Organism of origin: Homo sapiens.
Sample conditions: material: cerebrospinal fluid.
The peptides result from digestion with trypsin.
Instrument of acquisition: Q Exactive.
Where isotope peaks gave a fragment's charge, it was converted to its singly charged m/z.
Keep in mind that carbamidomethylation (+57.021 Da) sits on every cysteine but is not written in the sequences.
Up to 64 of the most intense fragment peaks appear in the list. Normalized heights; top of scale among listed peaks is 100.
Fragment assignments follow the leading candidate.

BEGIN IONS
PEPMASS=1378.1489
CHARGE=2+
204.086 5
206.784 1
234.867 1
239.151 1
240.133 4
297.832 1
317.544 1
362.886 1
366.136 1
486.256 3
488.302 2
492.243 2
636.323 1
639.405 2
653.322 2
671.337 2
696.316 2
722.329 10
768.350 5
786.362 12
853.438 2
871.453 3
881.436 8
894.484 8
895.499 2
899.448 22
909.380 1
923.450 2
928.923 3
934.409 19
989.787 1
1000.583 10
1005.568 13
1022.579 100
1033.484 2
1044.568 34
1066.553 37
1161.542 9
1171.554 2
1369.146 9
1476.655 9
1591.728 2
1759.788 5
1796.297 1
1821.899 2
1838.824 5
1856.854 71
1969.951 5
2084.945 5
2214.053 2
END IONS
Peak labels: y(4) 492.243 | y(6) 722.329 | y(8) 934.409 | y(9) 1033.484 | y(10) 1161.542 | y(13) 1476.655 | y(14) 1591.728 | y(16) 1759.788 | y(17) 1856.854 | y(17)++ 928.923 | y(18) 1969.951 | y(19) 2084.945 | y(21)++ 1171.554 | b(6) 671.337 | b(7) 786.362 | b(8) 899.448 | b(17) 1821.899 | y(17)-H2O 1838.824 | b(6)-H2O 653.322 | b(7)-H2O 768.350 | b(8)-H2O 881.436 | a(8) 871.453 | parent-H2O++ 1369.146 | int KEDI 486.256
Ranked matches:
- EGVQKEDIPPADLSDQVPDTESETR	high, 99%
Modifications: none; Monoisotopic mass: 2754.2832 Da; Precursor mass error: +0.0 ppm; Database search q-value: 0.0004; Protein: Complement C3 (C3, P01024); Protein's organism: Homo sapiens; Measured neutral mass: 2754.283 Da; Residues the ladder does not order: E1-Q4, K5-E6, P10-A11, L13-D15, P18-D19, T20-E21, S22-R25